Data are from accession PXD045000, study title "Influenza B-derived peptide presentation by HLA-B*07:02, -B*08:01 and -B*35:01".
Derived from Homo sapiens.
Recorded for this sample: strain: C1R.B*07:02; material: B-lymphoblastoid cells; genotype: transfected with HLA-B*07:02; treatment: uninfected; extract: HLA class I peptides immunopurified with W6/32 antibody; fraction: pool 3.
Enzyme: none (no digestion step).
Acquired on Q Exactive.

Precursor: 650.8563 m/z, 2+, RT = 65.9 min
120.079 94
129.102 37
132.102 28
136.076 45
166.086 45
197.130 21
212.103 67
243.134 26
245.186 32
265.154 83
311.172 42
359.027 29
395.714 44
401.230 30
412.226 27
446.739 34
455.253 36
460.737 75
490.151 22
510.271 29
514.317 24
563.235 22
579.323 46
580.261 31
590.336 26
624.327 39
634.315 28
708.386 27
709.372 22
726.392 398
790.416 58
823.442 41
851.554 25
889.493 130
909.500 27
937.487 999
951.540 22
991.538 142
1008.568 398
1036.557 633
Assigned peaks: {"y1": 166.09, "y2": 265.15, "b3": 401.23, "b4": 514.32, "b6": 726.39, "b7": 823.44, "b7^2": 412.23, "b8": 937.49, "b9": 1036.56, "b6-18": 708.39, "b6-17": 709.37, "b8-17^2": 460.74, "b9-17^2": 510.27, "a9": 1008.57, "internal-PN": 212.10, "internal-PNV": 311.17, "internal-PRLPD": 579.32, "F immonium": 120.08}
Candidates:
1. FPRLPDPNVVF - 0.99
Mods: none; Molecular formula: C63H93N15O15; Theoretical neutral mass: 1299.6976 Da; Error: +0.4 ppm; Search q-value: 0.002; Neutral mass: 1299.698 Da